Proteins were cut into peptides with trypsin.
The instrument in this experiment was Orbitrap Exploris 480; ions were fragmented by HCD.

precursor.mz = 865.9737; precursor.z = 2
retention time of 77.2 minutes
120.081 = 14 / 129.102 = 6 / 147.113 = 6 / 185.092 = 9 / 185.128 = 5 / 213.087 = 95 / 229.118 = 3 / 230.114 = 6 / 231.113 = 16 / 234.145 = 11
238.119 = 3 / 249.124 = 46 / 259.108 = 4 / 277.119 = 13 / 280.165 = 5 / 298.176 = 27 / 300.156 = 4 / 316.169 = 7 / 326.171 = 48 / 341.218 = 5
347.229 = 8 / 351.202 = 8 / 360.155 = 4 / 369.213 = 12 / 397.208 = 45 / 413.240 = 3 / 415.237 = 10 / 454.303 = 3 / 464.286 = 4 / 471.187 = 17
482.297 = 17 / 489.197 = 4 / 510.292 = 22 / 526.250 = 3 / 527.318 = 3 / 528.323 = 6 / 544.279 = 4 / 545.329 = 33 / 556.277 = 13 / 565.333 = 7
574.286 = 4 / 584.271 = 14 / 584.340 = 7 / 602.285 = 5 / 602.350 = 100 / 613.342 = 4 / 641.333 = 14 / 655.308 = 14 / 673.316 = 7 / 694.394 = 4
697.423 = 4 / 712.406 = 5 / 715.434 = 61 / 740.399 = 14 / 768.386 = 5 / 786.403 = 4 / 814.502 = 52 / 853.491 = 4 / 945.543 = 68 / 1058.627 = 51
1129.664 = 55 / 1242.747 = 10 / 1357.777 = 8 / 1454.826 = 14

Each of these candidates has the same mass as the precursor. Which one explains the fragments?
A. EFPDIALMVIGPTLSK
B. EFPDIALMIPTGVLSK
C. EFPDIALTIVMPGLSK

Result: A, EFPDIALMVIGPTLSK. Matched b and y ions per candidate: 19 for A, 16 for B and 15 for C.

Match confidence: confident
Interpreted peaks: F immonium 120.081, y1-H2O 129.102, y1 147.113, int PD-CO 185.092, int IA 185.128, int PD 213.087, int DI 229.118, y2 234.145, a2 249.124, b2-H2O 259.108, b2 277.119, int DIA 300.156, int ALM 316.169, int PDI 326.171, y3 347.229, int FPD 360.155, int IGPT 369.213, int PDIA 397.208, int DIAL 413.240, int ALMV 415.237, b4-H2O 471.187, b4 489.197, int PDIAL 510.292, y5-H2O 527.318, y5 545.329, y11++ 565.333, a5 574.286, b5-H2O 584.271, y6-H2O 584.340, b5 602.285, y6 602.350, int PDIALM 641.333, b6-H2O 655.308, b6 673.316, y7-H2O 697.423, y7 715.434, b7-H2O 768.386, b7 786.403, y8 814.502, y9 945.543, y10 1058.627, y11 1129.664, y12 1242.747, y13 1357.777, y14 1454.826